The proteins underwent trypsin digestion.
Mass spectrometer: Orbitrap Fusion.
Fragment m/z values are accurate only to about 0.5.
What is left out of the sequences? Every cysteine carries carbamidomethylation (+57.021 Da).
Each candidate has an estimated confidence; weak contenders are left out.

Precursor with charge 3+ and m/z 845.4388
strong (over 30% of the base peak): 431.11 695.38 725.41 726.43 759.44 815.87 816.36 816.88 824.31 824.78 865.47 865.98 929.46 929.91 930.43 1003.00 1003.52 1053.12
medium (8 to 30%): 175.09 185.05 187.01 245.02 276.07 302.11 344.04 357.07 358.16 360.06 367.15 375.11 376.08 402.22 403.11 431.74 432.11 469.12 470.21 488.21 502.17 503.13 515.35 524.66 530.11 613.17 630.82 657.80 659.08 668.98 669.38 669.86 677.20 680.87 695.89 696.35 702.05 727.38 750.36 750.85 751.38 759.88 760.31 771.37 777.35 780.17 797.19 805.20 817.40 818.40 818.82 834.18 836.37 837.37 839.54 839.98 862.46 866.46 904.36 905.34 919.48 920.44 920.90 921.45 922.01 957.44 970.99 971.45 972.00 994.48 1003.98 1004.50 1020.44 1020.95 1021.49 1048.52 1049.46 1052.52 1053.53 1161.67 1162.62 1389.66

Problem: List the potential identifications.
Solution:
- ADDEVM[+15.9949]QVLQEVIEGHPILLNR, 0.99

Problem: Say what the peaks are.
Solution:
| m/z | ion |
|---|---|
| 175.09 | y1 |
| 187.01 | b2 |
| 302.11 | b3 |
| 402.22 | y3 |
| 431.11 | b4 |
| 431.74 | y7^2+ |
| 502.17 | a5 |
| 515.35 | y4 |
| 530.11 | b5 |
| 630.82 | y11^2+ |
| 677.20 | b6 |
| 695.38 | y12^2+ |
| 725.41 | y6 |
| 726.43 | y6 M+1 |
| 759.44 | y13^2+ |
| 805.20 | b7 |
| 816.36 | y14^2+ |
| 837.37 | b15^2+ |
| 839.54 | p-18^3+ |
| 862.46 | y7 |
| 865.47 | y15^2+ |
| 904.36 | b8 |
| 919.48 | y8 |
| 929.46 | y16^2+ |
| 1003.00 | y17^2+ |
| 1048.52 | y9 |
| 1049.46 | y9 M+1 |
| 1052.52 | y18^2+ |
| 1161.67 | y10 |
| 1389.66 | y12 |

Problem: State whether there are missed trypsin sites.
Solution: None.

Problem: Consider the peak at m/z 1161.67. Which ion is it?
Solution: m/z 1161.67 = y10; the last 10 residues (IEGHPILLNR), charge 1+.

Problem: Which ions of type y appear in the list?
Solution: y1, y3, y4, y6, y7, y8, y9, y10, y11, y12, y13, y14, y15, y16, y17 and y18.